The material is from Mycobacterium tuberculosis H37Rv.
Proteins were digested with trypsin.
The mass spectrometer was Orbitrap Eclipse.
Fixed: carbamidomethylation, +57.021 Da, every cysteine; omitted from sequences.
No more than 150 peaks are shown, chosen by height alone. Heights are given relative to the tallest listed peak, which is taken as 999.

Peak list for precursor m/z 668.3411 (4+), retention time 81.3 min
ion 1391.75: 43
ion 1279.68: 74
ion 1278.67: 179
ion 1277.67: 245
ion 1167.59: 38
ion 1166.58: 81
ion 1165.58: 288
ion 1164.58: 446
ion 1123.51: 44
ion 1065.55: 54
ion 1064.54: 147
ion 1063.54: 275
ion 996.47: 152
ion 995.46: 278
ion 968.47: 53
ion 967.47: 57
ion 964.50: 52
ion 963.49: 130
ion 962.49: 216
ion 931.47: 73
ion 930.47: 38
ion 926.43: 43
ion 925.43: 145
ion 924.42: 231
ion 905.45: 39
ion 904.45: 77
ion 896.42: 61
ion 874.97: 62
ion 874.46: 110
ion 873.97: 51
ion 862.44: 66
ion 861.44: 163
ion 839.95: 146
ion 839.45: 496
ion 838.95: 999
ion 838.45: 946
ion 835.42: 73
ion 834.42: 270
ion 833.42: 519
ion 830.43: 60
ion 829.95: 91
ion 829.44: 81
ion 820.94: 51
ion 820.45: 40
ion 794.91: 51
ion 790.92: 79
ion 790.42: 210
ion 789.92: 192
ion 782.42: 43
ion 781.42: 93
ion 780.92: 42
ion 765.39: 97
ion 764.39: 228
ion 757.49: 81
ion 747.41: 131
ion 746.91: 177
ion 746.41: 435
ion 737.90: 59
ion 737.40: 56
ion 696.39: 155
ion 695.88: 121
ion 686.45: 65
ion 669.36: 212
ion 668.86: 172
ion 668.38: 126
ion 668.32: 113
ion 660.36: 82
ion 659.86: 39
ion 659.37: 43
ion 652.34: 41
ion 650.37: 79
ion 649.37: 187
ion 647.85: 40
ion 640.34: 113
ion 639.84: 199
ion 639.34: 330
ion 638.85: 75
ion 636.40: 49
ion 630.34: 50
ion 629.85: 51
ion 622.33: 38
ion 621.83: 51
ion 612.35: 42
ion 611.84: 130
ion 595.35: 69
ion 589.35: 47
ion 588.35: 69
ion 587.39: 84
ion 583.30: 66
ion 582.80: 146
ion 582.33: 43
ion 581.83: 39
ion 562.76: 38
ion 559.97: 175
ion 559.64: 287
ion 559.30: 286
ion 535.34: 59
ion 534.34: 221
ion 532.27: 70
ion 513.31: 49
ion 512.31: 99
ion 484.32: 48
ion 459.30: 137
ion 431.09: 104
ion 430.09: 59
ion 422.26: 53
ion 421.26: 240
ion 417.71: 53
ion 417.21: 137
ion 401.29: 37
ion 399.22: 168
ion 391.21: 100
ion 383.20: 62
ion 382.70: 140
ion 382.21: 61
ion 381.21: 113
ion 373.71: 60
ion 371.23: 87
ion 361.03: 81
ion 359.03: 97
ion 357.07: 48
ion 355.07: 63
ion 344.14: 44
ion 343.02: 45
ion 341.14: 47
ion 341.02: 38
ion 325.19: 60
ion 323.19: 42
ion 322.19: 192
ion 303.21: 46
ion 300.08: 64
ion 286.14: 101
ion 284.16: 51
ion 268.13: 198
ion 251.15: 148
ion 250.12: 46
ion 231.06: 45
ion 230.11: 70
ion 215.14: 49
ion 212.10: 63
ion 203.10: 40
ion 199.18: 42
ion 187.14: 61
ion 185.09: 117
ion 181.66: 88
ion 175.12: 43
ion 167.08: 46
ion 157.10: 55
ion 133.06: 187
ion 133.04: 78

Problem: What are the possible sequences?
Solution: LHAVLDDCAPSTILTTTDSAEGVRK (confidence 0.99)

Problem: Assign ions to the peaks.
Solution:
ion	m/z
y16++ isotope	838.95
y16++	838.45
y16++ 2nd isotope	839.45
y11	1164.58
y7	746.41
y12++	639.34
y11 isotope	1165.58
y16+++ isotope	559.64
y16+++	559.30
b9	995.46
y10	1063.54
y12	1277.67
b4	421.26
b8	924.42
b7	764.39
b5	534.34
y9	962.49
y15++ isotope	790.42
y12++ isotope	639.84
int PST-H2O	268.13
b3	322.19
y15++	789.92
b6	649.37
y12 isotope	1278.67
y16+++ 2nd isotope	559.97
int AVLD	399.22
y8	861.44
y13++ isotope	696.39
b9 isotope	996.47
b2	251.15
y10 isotope	1064.54
y11++	582.80
y16++ 3rd isotope	839.95
b8 isotope	925.43
b7++	382.70
y4	459.30
y7 isotope	747.41
y9 isotope	963.49
y13++	695.88
int PS	185.09
y12++ 2nd isotope	640.34
int PST	286.14
int PSTIL	512.31
b7 isotope	765.39
y16-H2O++ isotope	829.95
y16-H2O++	829.44
y11 2nd isotope	1166.58
b6 isotope	650.37
y15++ 2nd isotope	790.92
immonium C(cam)	133.04
y12 2nd isotope	1279.68
y10++	532.27
y8 isotope	862.44
y11++ isotope	583.30
b7++ isotope	383.20
int TI-CO	187.14
b6++	325.19
b5 isotope	535.34
y14-H2O++ isotope	737.90
a9	967.47
y14-H2O++	737.40
int GV	157.10
y10 2nd isotope	1065.55
a9 isotope	968.47
b4 isotope	422.26
y17++	873.97
y12-H2O++	630.34
int TI	215.14
int PSTIL isotope	513.31
y2	303.21
int PS-H2O	167.08
int DD	231.06
int LDD	344.14
b8 2nd isotope	926.43
y15-H2O++	780.92
b3 isotope	323.19
int TT	203.10
y11 3rd isotope	1167.59

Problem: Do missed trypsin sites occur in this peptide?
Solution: The enzyme failed to cut after R24, giving a count of 1.

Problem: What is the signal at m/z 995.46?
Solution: Peak m/z 995.46 -> b9: the first 9 residues (LHAVLDDCA), charge 1+.

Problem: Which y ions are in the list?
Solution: y2, y4, y7, y8, y9, y10, y11, y12, y13, y15, y16 and y17.